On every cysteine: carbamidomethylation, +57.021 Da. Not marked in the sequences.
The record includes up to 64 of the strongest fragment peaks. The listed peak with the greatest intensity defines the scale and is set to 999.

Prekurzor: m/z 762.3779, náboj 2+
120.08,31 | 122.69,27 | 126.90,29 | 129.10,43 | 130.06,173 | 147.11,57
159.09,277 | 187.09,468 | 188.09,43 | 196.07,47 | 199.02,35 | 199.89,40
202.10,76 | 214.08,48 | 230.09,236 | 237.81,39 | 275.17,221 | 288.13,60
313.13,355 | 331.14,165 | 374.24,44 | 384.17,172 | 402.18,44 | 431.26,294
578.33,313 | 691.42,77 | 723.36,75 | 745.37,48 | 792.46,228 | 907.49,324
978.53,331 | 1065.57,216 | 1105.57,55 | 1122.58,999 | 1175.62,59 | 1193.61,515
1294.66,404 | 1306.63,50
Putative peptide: (+43.01)-WTAGSADTLFGVGAK, probability 75%
Peak identities: 120.08 is imm F | 129.10 is y1-H2O | 147.11 is y1 | 159.09 is imm W | 202.10 is a1 | 230.09 is b1 | 275.17 is y3 | 313.13 is b2-H2O | 331.14 is b2 | 374.24 is y4 | 384.17 is b3-H2O | 402.18 is b3 | 431.26 is y5 | 578.33 is y6 | 691.42 is y7 | 792.46 is y8 | 907.49 is y9 | 978.53 is y10 | 1065.57 is y11 | 1122.58 is y12 | 1193.61 is y13 | 1294.66 is y14

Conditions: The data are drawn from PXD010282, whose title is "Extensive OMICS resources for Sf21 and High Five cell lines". The study's record names Spodoptera frugiperda and Trichoplusia ni. Sample conditions: strain: High Five; material: cells; extract: tryptic peptides, high pH reversed-phase prefractionated; method: MaxQuant Andromeda peak list, HCD FTMS. Protein cleavage by trypsin. Note that fragments of known charge are reported as if singly charged.